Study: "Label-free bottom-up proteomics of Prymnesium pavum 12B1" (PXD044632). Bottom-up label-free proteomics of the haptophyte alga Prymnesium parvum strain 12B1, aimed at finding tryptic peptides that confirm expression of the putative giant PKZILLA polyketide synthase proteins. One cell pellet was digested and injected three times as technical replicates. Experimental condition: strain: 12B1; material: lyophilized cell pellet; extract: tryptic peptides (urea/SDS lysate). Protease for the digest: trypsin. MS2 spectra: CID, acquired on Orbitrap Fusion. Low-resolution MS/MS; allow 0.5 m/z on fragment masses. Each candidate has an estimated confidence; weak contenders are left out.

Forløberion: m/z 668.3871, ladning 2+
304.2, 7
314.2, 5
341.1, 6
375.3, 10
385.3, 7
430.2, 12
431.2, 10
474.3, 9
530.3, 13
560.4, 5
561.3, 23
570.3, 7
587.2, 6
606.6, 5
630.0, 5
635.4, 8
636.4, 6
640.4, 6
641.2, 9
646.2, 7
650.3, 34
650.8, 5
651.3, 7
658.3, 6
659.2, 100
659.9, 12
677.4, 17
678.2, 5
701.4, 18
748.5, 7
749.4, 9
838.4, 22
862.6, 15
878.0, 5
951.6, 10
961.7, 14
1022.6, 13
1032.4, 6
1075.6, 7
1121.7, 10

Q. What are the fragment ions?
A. 375.3 -> y3, 474.3 -> y4, 701.4 -> y6, 838.4 -> y7, 951.6 -> y8, 1022.6 -> y9, 1121.7 -> y10, 561.3 -> y10++, 314.2 -> b3, 385.3 -> b4, 635.4 -> b6, 749.4 -> b7, 862.6 -> b8, 961.7 -> b9, 1075.6 -> b10, 570.3 -> y5-NH3, 659.2 -> p-H2O++

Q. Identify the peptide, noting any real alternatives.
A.
1. TIVALHNLVNNK (99%)